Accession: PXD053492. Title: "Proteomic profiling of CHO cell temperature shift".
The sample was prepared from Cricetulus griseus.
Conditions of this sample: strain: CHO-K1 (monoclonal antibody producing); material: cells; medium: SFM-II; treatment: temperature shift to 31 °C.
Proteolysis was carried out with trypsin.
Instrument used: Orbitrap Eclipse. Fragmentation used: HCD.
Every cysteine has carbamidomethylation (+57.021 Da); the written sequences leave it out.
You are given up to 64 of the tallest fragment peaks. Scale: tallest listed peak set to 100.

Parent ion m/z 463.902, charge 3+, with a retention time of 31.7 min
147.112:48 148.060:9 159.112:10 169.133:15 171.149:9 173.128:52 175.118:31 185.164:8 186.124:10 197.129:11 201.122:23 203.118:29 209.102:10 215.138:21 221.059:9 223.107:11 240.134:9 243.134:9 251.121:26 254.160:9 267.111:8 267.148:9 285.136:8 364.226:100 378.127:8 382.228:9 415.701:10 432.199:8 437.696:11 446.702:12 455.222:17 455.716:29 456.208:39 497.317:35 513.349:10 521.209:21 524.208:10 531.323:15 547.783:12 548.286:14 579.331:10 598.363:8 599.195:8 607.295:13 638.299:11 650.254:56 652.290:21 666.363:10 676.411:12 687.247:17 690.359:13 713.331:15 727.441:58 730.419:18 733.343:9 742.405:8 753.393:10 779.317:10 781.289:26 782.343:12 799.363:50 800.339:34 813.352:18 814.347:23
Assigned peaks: 175.12 = y1; 209.10 = b2; 524.21 = b5; 579.33 = y5; 666.36 = y6; 753.39 = y7
Match: AHAEDLSSGPLHR
Confidence in the match: 75%
Alternative assignments: something else (prob. 25%)
Observed mass: 1388.684 Da